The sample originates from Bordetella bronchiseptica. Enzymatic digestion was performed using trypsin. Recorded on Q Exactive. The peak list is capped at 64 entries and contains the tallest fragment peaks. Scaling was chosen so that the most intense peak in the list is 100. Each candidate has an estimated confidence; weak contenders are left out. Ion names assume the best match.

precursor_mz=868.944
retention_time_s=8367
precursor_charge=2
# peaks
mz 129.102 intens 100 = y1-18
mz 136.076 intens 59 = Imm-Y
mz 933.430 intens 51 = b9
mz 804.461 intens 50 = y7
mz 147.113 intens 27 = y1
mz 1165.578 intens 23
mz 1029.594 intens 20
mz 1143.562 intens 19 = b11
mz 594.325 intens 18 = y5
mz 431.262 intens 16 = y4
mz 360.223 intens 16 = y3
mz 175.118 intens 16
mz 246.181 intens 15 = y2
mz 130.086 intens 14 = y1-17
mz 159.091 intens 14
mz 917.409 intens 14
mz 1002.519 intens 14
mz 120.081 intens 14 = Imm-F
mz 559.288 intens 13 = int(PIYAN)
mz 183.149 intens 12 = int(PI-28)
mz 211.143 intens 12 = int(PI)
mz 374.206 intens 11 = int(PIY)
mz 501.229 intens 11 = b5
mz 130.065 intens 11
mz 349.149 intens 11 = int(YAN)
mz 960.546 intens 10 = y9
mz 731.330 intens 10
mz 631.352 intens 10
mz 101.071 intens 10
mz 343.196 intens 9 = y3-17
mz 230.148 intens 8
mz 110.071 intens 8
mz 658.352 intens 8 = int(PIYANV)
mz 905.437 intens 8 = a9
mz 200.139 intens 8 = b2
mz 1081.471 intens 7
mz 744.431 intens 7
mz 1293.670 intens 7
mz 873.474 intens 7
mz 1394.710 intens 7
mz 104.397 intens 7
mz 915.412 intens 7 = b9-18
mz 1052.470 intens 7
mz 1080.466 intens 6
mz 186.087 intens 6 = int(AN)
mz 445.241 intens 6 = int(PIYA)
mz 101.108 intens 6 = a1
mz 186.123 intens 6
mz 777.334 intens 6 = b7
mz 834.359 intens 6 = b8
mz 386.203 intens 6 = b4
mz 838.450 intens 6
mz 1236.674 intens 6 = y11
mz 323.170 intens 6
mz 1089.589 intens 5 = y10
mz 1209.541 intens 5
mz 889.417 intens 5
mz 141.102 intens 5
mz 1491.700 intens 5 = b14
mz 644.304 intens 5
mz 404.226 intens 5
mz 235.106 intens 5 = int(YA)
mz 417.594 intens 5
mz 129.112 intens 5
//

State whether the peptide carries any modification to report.
No, there is none to report.

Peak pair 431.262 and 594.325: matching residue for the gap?
Observed 163.063, residue mass 163.063, matched to tyrosine (Y).

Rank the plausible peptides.
KAGEDFEGVPIYANVK
Posterior probability: 99%